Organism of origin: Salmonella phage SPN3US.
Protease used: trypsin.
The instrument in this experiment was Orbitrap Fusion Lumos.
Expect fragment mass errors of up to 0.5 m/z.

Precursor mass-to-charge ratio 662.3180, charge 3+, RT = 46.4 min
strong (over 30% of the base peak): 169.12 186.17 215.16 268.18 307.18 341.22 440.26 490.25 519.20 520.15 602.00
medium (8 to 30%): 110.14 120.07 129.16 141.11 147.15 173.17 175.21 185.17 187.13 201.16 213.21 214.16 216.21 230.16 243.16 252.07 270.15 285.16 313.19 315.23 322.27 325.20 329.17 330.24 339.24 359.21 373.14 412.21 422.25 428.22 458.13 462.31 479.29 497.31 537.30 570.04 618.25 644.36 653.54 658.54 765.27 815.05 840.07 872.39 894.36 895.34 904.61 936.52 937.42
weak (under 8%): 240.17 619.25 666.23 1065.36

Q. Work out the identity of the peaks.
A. y1 = 175.21, y4 = 537.30, y5 = 666.23, y6 = 765.27, y9 = 1065.36, y10^2+ = 602.00, y11^2+ = 658.54, y15^2+ = 872.39, b2 = 243.16, a2 = 215.16, y8 or y16^2+ = 936.52, immonium H = 110.14

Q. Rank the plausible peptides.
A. {"IEDNVVIHENGVENM[+15.9949]TR": 0.99}

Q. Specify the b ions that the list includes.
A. b2.

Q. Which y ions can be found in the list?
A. y1, y4, y5, y6, y9, y10, y11 and y15.

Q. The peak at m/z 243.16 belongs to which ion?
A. m/z 243.16 is b2: the first 2 residues (IE), charge 1+.